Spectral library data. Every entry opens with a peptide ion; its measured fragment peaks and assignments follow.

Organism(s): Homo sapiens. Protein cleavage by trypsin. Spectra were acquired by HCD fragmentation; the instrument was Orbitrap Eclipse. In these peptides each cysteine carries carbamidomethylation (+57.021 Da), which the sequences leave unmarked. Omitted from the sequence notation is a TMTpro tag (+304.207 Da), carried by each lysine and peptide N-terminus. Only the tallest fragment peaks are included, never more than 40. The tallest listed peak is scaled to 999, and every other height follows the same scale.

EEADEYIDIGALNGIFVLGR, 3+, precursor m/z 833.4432
{120.081, 134} F immonium | {136.075, 632} Y immonium | {148.744, 101} | {148.753, 125} | {148.758, 122} | {148.762, 228} |
{148.767, 289} | {148.772, 253} | {148.777, 674} | {148.782, 783} | {148.787, 380} | {148.791, 267} |
{148.796, 290} | {148.801, 140} | {148.806, 151} | {148.814, 92} | {175.119, 100} y1 | {181.557, 179} |
{232.140, 110} y2 | {285.155, 96} int LNG | {331.179, 167} | {345.224, 108} y3 | {355.180, 127} | {434.257, 95} b1 |
{451.320, 146} | {563.301, 128} b2 | {591.361, 114} y5 | {634.337, 155} b3 | {749.363, 464} b4 | {761.466, 133} y7 |
{773.509, 216} | {850.411, 115} a5 | {875.508, 270} y8 | {878.406, 999} b5 | {988.592, 159} y9 | {1041.468, 420} b6 |
{1059.631, 112} y10 | {1116.650, 315} y11 | {1117.653, 318} y11 13C | {1269.578, 181} b8
Reliability: 99%